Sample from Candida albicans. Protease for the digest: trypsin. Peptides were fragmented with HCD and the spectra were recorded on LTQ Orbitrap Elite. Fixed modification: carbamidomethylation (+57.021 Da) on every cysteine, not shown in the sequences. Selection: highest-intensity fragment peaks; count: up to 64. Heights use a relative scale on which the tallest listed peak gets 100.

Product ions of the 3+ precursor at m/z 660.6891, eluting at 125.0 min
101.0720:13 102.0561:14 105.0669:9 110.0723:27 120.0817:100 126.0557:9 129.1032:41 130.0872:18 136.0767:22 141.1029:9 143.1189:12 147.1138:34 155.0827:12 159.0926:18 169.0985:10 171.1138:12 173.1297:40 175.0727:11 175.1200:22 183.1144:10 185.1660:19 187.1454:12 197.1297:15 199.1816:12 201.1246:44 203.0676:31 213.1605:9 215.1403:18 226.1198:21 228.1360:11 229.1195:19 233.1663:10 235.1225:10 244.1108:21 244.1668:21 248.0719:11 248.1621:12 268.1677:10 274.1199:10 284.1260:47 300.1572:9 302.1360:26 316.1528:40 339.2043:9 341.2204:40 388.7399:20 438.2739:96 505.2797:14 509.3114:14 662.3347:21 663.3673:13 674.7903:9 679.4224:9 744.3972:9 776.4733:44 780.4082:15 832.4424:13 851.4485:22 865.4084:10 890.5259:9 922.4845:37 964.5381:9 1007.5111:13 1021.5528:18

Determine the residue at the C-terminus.
Lysine, i.e. K.

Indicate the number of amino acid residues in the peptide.
The peptide is 20 residues long.

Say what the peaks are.
147.1138 (y1 +K), 244.1668 (y2 +P), 341.2204 (y3 +P), 171.1138 (y3^2+), 438.2739 (y4 +P), 509.3114 (y5 +A), 679.4224 (y7 +GL), 776.4733 (y8 +P), 388.7399 (y8^2+), 203.0676 (b2 +SD), 316.1528 (b3 +L), 129.1032 (y1-H2O), 130.0872 (y1-NH3), 175.0727 (a2), 268.1677 (int PGL), 300.1572 (int VEA), 339.2043 (int PGLA), 102.0561 (immonium E), 120.0817 (immonium F)

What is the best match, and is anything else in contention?
1. SDLVEAFGGTLNPGLAPPPK | confident, 99%

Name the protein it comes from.
Ammonium permease (FRP3, A0A1D8PHP8), residues 64 to 83.

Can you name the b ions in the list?
b2 and b3.

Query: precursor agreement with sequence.
m/z calculated: 660.6861. Resulting error: +4.6 ppm.